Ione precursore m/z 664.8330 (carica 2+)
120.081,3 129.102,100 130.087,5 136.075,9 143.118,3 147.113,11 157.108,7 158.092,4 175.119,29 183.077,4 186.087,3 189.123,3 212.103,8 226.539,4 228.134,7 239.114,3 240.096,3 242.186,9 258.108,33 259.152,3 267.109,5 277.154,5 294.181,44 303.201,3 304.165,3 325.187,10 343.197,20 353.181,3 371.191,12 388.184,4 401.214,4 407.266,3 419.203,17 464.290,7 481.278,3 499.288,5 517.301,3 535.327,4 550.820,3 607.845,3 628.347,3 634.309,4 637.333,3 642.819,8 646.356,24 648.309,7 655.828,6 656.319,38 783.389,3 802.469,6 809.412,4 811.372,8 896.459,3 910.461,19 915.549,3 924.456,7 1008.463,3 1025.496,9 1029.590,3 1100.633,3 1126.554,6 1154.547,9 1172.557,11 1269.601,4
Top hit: RFDTQYLTER (99%)
Modified residues: none
Theoretical neutral mass: 1327.6521 Da
Precursor error: -0.5 ppm
Share of listed intensity explained: 33%
Backbone bonds with an ion: 8 of 9
From protein: Geranylgeranyl pyrophosphate synthase (Ferpe_0212, H9UA20)
Location: 9-18
Species: Fervidobacterium pennivorans
Assigned peaks:
120.08 imm F
136.08 imm Y
157.11 y1-H2O
158.09 y1-NH3
175.12 y1
304.17 y2
388.18 y3-NH3
419.20 b3
648.31 b5
655.83 precursor-H2O^2
656.32 precursor-NH3^2
809.41 y6
811.37 b6
896.46 a7
910.46 y7
924.46 b7
1025.50 b8
1126.55 a9
1154.55 b9
1172.56 y9

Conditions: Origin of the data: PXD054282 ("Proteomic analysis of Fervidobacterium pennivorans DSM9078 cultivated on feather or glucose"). The sample was prepared from Fervidobacterium pennivorans DSM 9078. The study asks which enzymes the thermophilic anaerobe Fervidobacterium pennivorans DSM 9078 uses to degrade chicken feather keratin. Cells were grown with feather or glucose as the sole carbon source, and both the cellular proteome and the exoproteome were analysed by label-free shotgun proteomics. Recorded for this sample: strain: DSM 9078; genome: CP003260. Protease used: trypsin. MS/MS acquired on Orbitrap Exploris 480.